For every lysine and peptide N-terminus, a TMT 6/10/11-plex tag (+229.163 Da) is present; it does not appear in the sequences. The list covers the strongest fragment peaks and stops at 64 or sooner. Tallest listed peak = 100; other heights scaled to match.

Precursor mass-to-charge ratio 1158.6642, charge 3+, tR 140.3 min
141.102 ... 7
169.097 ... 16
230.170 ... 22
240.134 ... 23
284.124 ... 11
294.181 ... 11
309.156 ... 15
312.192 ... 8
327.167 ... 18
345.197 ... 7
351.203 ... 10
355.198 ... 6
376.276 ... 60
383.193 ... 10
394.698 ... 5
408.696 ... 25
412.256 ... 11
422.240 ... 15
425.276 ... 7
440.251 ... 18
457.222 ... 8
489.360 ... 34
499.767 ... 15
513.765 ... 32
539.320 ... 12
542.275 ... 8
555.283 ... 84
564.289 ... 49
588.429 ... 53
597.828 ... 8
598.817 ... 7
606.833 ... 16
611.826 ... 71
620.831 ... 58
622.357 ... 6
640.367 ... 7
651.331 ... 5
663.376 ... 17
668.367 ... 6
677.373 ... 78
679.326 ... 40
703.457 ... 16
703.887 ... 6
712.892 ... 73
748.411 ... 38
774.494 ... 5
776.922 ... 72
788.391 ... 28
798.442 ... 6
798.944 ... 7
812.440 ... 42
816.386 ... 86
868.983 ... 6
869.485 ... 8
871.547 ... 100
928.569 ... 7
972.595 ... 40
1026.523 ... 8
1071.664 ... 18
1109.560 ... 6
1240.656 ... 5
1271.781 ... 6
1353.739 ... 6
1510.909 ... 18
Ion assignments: 376.276 y(1)+ | 489.360 y(2)+ | 588.429 y(3)+ | 703.457 y(4)+ | 774.494 y(5)+ | 871.547 y(6)+ | 972.595 y(7)+ | 1071.664 y(8)+ | 1271.781 y(10)+ | 1510.909 y(13)+ | 345.197 b(1)+ | 679.326 b(4)+ | 816.386 b(5)+ | 408.696 b(5)++ | 457.222 b(6)++ | 1026.523 b(7)+ | 513.765 b(7)++ | 564.289 b(8)++ | 1240.656 b(9)+ | 620.831 b(9)++ | 1353.739 b(10)+ | 677.373 b(10)++ | 712.892 b(11)++ | 748.411 b(12)++ | 776.922 b(13)++ | 812.440 b(14)++ | 868.983 b(15)++ | 1109.560 b(8)-H2O+ | 555.283 b(8)-H2O++ | 611.826 b(9)-H2O++ | 668.367 b(10)-H2O++ | 703.887 b(11)-H2O++ | 651.331 a(4)+ | 788.391 a(5)+ | 141.102 PA-CO internal | 169.097 PA internal | 240.134 PAA internal | 284.124 PAD internal | 294.181 PLT-H2O internal | 312.192 PLT internal | 327.167 PAAS internal | 383.193 PADV internal | 425.276 PLTL internal | 440.251 PAASL internal | 539.320 PAASLV internal | 230.170 cleaved tag | 869.485 b(15)++ M+1
Top hit: DGYNHPLTLLAAGAIAGVPAASLVTPADVIK
Match probability: 0.99
Mods: only the fixed ones; Error: +0.2 ppm; Intensity explained: 89%; Bonds covered: 23 of 30; Neutral mass: 3472.971 Da; Order not fixed by the main ion series: G2-N4, A16-V18, P19-A21, S22-L23

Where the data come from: The sample under study is from Drosophila melanogaster. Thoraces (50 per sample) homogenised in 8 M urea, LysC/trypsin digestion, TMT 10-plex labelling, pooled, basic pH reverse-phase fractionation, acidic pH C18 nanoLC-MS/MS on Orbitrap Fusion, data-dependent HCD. Experimental condition: run type: fraction series; strain: w1118; material: thorax (skeletal muscle), male; mixed conditions: age 1 week and 8 weeks; fraction: 11. Cleaved with trypsin. Acquisition: HCD on Orbitrap Fusion.